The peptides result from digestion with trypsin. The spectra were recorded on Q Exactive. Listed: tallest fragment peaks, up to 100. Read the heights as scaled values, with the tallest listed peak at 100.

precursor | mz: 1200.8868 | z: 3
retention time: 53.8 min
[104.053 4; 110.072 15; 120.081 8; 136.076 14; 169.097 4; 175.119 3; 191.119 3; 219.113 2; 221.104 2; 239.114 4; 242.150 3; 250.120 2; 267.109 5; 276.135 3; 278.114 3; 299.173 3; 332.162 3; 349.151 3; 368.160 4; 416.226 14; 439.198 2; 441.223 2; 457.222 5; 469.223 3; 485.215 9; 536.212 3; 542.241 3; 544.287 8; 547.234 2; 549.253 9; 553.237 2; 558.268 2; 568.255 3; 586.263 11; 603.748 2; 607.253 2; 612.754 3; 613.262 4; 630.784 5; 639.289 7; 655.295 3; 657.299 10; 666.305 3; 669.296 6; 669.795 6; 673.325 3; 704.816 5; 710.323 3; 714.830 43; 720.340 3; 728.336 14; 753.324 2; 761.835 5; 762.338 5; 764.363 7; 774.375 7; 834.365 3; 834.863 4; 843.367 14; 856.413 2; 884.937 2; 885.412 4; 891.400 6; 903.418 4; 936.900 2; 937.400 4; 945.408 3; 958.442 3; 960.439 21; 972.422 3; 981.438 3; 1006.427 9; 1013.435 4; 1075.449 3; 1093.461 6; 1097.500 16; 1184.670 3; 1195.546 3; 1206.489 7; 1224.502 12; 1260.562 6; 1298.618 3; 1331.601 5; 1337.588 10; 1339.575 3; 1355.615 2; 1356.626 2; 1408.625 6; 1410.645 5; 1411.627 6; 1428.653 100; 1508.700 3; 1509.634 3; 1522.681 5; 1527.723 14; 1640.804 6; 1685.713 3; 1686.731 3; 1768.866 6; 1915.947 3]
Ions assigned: imm. M = 104.053, imm. H = 110.072, imm. F = 120.081, imm. Y = 136.076, int(PA) = 169.097, y1+ = 175.119, a2+ = 191.119, b2+ = 219.113, int(HT-H2O) = 221.104, int(HT) = 239.114, int(GAL) = 242.150, int(NY-CO) = 250.120, int(EH) = 267.109, int(FGA) = 276.135, int(NY) = 278.114, int(IAN) = 299.173, int(SMI) = 332.162, int(ANY) = 349.151, int(EHT) = 368.160, y4+ = 416.226, int(YFGA) = 439.198, a4+ = 457.222, int(PAYH) = 469.223, b4+ = 485.215, y5+ = 544.287, b10++ = 547.234, y10++ = 549.253, a5+ = 558.268, b5-H2O+ = 568.255, b5+ = 586.263, b11-H2O++ = 603.748, b11++ = 612.754, y11++ = 630.784, b6-H2O+ = 639.289, b6+ = 657.299, y12++ = 666.305, b12++ = 669.296, b12++ isotope = 669.795, y6+ = 673.325, b13++ = 704.816, b7-H2O+ = 710.323, y13++ = 714.830, b7+ = 728.336, b14-NH3++ = 753.324, b14++ = 761.835, b14++ isotope = 762.338, y14++ = 764.363, y7+ = 774.375, b15-H2O++ = 834.365, b15-NH3++ = 834.863, b15++ = 843.367, y17++ = 884.937, y8-H2O+ = 885.412, b8+ = 891.400, y8+ = 903.418, b17-NH3++ = 936.900, b17-NH3++ isotope = 937.400, b17++ = 945.408, y9+ = 960.439, b18-NH3++ = 972.422, b9+ = 1006.427, b10-H2O+ = 1075.449, b10+ = 1093.461, y10+ = 1097.500, b11-H2O+ = 1206.489, b11+ = 1224.502, y11+ = 1260.562, y12+ = 1331.601, b12+ = 1337.588, b13+ = 1408.625, y13-H2O+ = 1410.645, y13-NH3+ = 1411.627, y13+ = 1428.653, y14+ = 1527.723, y15+ = 1640.804, y17+ = 1768.866, y18+ = 1915.947
Peptide matches:
1. AFEHTAAYDSMIANYFGALVPAYHGETEQPSGR, very high
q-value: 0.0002 | Precursor neutral mass: 3599.639 Da | Order not fixed by the main ion series: A1-F2, E3-H4, P30-G32